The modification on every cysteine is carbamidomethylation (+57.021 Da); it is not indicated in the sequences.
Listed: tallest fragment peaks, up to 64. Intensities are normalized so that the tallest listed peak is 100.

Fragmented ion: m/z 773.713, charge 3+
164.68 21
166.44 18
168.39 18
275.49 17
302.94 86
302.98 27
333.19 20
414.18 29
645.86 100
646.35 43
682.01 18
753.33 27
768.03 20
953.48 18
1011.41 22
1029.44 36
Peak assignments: y2 +WK at 333.19; y11²⁺ at 645.86; y17²⁺ at 953.48; b3 +EFH at 414.18; b9 at 1029.44; b6-NH3 at 753.33; b9-H2O at 1011.41; prec-NH3³⁺ at 768.03
Candidate sequences:
1. EFHLNESGDPSSKSTEIKWK: tentative

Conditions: The sample derives from Homo sapiens. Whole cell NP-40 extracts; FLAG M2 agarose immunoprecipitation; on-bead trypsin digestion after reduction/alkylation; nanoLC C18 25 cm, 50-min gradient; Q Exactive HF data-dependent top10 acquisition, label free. The sample: strain: HEK293; material: cells; extract: FLAG immunoprecipitation. Digestion of the proteins employed trypsin. Measured on Q Exactive HF (HCD).